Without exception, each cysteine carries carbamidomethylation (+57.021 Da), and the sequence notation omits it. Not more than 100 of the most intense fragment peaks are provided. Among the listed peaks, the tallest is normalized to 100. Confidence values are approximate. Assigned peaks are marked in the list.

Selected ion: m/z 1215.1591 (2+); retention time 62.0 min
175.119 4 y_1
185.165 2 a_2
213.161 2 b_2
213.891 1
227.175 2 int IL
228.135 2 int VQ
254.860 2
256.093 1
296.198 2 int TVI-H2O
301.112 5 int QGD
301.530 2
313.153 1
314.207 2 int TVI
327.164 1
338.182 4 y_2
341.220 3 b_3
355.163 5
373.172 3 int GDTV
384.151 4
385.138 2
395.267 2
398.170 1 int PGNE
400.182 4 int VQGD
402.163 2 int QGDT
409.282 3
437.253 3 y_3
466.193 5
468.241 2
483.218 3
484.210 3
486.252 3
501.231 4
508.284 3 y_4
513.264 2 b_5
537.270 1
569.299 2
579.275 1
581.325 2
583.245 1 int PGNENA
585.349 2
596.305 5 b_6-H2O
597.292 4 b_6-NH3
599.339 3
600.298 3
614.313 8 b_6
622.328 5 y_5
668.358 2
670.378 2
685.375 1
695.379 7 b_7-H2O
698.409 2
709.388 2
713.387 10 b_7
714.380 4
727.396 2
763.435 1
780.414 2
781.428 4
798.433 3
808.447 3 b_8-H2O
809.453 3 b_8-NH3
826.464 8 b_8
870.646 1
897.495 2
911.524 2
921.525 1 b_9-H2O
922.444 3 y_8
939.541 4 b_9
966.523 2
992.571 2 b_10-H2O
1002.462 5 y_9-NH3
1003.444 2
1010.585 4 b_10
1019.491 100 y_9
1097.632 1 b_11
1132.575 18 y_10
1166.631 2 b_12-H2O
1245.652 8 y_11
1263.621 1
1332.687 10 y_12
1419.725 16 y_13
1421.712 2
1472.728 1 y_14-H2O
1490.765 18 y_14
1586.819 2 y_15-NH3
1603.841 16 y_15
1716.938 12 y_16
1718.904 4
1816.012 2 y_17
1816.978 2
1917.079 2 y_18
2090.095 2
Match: IVQGDTVILASSLIPGNENAVYR
Certainty: almost certain
Elemental formula: C107H177N29O35
Calculated monoisotopic mass: 2428.2962 Da
Backbone bonds with an ion: 18 of 22
From protein: Ribonuclease J (rnj, A0ABY6IG02)
Protein's organism: Streptomyces peucetius
Neutral mass: 2428.304 Da
Stretches of unproven order: I1-V2, G4-D5, G16-E18

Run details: The biological source of the sample is Streptomyces peucetius subsp. caesius. Digestion was done with trypsin. Acquisition details: instrument Q Exactive HF, fragmentation HCD.